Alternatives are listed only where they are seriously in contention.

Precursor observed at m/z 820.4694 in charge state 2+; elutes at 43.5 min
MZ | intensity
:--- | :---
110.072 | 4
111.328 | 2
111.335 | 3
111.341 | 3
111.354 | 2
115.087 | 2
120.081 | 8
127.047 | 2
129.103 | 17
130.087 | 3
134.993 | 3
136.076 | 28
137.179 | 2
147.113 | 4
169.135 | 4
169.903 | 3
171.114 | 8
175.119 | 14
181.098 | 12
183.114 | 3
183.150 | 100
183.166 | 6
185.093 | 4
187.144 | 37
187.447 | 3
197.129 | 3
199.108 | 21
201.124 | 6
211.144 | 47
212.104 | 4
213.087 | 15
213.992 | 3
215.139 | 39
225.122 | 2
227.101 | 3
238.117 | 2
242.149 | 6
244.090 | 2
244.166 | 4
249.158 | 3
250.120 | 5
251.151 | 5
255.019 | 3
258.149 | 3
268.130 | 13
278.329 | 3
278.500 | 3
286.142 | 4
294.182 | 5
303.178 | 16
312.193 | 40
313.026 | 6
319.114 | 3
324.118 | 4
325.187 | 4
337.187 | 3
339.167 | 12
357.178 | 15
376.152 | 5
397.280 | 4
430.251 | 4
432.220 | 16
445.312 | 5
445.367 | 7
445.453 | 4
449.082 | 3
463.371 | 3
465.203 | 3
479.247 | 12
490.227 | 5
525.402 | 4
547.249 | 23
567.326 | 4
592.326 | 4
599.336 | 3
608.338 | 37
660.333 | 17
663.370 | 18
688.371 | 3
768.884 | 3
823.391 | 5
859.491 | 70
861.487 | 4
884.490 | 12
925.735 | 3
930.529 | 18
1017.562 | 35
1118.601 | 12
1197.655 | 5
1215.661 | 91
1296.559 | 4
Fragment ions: [(147.113, "y1"), (479.247, "y5"), (592.326, "y6"), (663.370, "y7"), (859.491, "y9"), (430.251, "y9^2"), (930.529, "y10"), (1017.562, "y11"), (1118.601, "y12"), (1215.661, "y13"), (608.338, "y13^2"), (215.139, "b2"), (312.193, "b3"), (129.103, "y1-H2O"), (130.087, "y1-NH3"), (1197.655, "y13-H2O"), (197.129, "b2-H2O"), (294.182, "b3-H2O"), (187.144, "a2"), (171.114, "internal-VA"), (181.098, "internal-PT-H2O"), (183.114, "internal-LS-H2O"), (183.150, "internal-LP-CO"), (199.108, "internal-PT"), (201.124, "internal-LS"), (211.144, "internal-LP"), (268.130, "internal-PTS-H2O"), (286.142, "internal-PTS"), (357.178, "internal-PTSA")]
Ranked matches:
- TLPIPTSAPVALSSTGK (near certain, 99%)
PTMs: none
Chemical formula: C73H126N18O24
Error: +3.1 ppm
Explained intensity: 66%
Neutral mass: 1638.924 Da
Order not shown by the fragments: T1-L2, P9-V10, S13-G16

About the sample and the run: The biological material was derived from Homo sapiens. Peptides were generated by digestion with trypsin. Tandem mass spectra were obtained by HCD.